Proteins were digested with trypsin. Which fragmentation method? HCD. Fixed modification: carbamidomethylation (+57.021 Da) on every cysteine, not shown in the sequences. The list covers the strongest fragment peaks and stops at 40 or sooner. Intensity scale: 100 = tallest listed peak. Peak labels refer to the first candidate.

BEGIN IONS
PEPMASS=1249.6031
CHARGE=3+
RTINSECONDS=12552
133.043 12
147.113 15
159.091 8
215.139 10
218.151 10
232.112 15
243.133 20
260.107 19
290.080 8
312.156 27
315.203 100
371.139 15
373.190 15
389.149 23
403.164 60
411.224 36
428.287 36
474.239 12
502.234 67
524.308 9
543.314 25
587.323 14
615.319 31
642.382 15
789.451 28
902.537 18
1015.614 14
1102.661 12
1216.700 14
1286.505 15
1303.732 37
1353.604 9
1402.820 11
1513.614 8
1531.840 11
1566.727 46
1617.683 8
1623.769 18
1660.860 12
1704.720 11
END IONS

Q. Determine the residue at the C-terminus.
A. K, lysine.

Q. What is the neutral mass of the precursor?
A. The neutral mass is 3745.787 Da, from (m/z − 1.00728) × 3.

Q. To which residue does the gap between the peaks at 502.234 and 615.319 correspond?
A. The spacing of 113.085 matches leucine or isoleucine (L/I), whose residue mass is 113.084.

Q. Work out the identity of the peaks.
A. 133.04 Imm-C(cam), 147.11 y1, 159.09 Imm-W, 215.14 a2, 218.15 y2, 232.11 int. CV-CO, 243.13 b2, 260.11 int. CV, 290.08 int. EC, 315.20 y3, 371.14 int. ECV-H2O, 373.19 int. CVL, 389.15 int. ECV, 403.16 b3, 428.29 y4, 474.24 a4, 502.23 b4, 543.31 y5, 587.32 a5, 615.32 b5, 642.38 y6, 789.45 y7, 902.54 y8, 1015.61 y9, 1102.66 y10, 1216.70 y11, 1303.73 y12, 1531.84 y14, 1566.73 y27++, 1617.68 b13, 1660.86 y15, 1704.72 b14

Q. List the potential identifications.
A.
* IECVLPENCRCGESPVWEEVSNSLLFVDIPAK, probability 0.99

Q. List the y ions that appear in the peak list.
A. y1, y2, y3, y4, y5, y6, y7, y8, y9, y10, y11, y12, y14, y15 and y27.

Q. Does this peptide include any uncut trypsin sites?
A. 1, namely after R10.

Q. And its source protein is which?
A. Regucalcin (RGN, Q15493), residues 6 to 37.